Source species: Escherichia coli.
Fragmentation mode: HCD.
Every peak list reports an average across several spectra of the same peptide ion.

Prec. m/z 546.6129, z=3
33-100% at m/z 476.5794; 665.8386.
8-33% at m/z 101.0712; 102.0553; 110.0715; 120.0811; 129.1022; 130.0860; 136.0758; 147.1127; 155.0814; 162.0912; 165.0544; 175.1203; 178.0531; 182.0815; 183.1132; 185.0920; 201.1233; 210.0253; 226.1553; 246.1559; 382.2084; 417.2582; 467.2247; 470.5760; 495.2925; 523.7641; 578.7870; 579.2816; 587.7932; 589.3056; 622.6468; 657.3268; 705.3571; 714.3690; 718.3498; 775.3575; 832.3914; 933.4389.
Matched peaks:
- y1 +K, 147.1127
- y3 +NR, 417.2582
- y5 +GD, 589.3056
- y6 +E, 718.3498
- y7 +N, 832.3914
- y8 +T, 933.4389
- y8 2+, 467.2247
- y9 2+ +L, 523.7641
- y10 2+ +Q, 587.7932
- y12 2+ +GV, 665.8386
- y13 2+ +P, 714.3690
- y13 3+, 476.5794
- y1-H2O, 129.1022
- y1-NH3, 130.0860
- y10-H2O 2+, 578.7870
- y10-NH3 2+, 579.2816
- y12-NH3 2+, 657.3268
- y13-H2O 2+, 705.3571
- a2, 183.1132
- internal-PGVQ, 382.2084
- internal-PGVQL, 495.2925
- Q immonium, 101.0712
- E immonium, 102.0553
Suggested sequence: E[Glu->pyro-Glu]VPGVQLTNEGDNRK - confident, 99%
Formula: C68H112N22O25
Calculated monoisotopic mass: 1636.8169 Da
Protein match: Colicin I receptor (cirA, P17315)